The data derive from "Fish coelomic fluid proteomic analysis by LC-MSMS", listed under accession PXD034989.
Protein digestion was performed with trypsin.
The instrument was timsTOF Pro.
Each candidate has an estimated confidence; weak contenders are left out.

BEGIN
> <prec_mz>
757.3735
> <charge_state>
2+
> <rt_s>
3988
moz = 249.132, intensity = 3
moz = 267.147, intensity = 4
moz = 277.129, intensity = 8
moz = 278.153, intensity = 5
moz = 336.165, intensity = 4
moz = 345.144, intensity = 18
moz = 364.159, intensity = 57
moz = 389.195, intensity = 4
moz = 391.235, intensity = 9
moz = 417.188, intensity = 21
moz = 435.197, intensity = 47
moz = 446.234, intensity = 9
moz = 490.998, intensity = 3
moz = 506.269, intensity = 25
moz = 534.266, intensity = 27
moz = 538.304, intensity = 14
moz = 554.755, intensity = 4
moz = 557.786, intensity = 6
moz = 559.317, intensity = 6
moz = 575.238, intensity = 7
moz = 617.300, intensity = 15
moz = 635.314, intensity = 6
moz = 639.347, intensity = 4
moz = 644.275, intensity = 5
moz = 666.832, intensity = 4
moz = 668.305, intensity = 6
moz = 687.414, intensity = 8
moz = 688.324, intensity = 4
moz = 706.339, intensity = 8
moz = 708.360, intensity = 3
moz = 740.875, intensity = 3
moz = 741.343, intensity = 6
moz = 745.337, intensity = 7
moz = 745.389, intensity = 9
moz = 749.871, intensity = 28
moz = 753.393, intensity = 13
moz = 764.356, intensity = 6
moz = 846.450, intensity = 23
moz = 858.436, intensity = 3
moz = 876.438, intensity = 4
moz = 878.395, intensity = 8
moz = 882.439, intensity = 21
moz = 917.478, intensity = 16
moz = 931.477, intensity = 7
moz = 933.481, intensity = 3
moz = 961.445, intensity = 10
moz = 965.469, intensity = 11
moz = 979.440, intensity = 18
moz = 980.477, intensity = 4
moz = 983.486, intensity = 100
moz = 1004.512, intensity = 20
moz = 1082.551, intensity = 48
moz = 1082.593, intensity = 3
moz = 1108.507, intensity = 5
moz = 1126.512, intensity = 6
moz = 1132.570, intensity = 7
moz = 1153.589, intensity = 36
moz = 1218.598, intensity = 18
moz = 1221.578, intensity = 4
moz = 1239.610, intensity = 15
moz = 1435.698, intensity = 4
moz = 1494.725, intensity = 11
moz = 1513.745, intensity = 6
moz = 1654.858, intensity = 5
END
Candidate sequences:
1. FFSQSATWLAAER | moderate
2. FFSQSATWIAAER | very weak
The I/L forms fit the peaks equally well.
Marked peaks (best match):
a2 267.147
b2-H2O 277.129
b3-H2O 364.159
y4 446.234
y10-H2O++ 557.786
y5 559.317
b6 668.305
y6 745.389
y7 846.450
y8 917.478
y9 1004.512
y10 1132.570
p 1513.745